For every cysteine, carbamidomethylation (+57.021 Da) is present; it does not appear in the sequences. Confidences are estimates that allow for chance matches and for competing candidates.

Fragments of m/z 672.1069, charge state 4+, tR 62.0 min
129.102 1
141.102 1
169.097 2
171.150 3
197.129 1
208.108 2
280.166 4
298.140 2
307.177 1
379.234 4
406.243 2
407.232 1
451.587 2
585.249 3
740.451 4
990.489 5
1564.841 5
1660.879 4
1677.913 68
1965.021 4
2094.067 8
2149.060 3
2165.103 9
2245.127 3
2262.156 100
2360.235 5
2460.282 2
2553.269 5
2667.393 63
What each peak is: y6 740.451; y11(3+) 451.587; y14 1677.913; y17 1965.021; y18 2094.067; y19 2165.103; y20 2262.156; y22 2460.282; y14-17 1660.879; y20-17 2245.127; b2-18 208.108; b3-18 307.177; b4-18 406.243; b4-17 407.232; b10-18 990.489; PA-28 internal 141.102; PA internal 169.097; PV internal 197.129; PAE internal 298.140; PAEATD internal 585.249
Putative peptide: QPVVPAEATDPVEQRAQEAPRRQL [0.90]
Modified residues: none
Chemical formula: C114H189N37O38
Error: -0.3 ppm
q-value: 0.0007
Species: Mus musculus
Measured neutral mass: 2684.398 Da
Stretches of unproven order: Q1-P2, A8-D10, P11-E13, Q14-E18, A19-L24

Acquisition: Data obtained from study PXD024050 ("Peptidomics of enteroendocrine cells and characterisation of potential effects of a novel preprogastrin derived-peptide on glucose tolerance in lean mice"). The sample material stems from Mus musculus. The peptides under study were measured in the absence of a protease digestion step. The instrument was Q Exactive.